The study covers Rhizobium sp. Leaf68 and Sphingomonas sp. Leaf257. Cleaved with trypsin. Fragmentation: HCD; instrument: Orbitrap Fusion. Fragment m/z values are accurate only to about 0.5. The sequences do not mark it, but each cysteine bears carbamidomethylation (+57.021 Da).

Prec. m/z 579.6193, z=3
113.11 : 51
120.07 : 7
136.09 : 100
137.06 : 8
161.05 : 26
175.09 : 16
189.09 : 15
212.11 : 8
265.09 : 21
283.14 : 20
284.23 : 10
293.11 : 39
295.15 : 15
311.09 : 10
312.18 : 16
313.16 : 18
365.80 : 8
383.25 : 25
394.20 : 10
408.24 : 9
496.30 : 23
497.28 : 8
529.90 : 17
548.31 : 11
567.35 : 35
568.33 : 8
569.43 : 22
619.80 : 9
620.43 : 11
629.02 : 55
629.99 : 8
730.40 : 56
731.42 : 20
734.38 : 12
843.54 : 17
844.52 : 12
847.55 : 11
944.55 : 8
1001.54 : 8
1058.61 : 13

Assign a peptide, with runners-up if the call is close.
GMYETPGGTIYALAHR
P(correct): 99%

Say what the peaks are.
175.09 [y1], 312.18 [y2], 383.25 [y3], 496.30 [y4], 567.35 [y5], 730.40 [y6], 365.80 [y6^2], 843.54 [y7], 944.55 [y8], 1001.54 [y9], 1058.61 [y10], 529.90 [y10^2], 629.02 [y12^2], 189.09 [b2], 295.15 [y2-17], 569.43 [y11-18^2], 619.80 [y12-18^2], 161.05 [a2], 136.09 [imm(Y)], 497.28 [y4 isotope], 568.33 [y5 isotope], 731.42 [y6 isotope]

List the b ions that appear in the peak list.
b2.

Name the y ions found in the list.
y1, y2, y3, y4, y5, y6, y7, y8, y9, y10 and y12.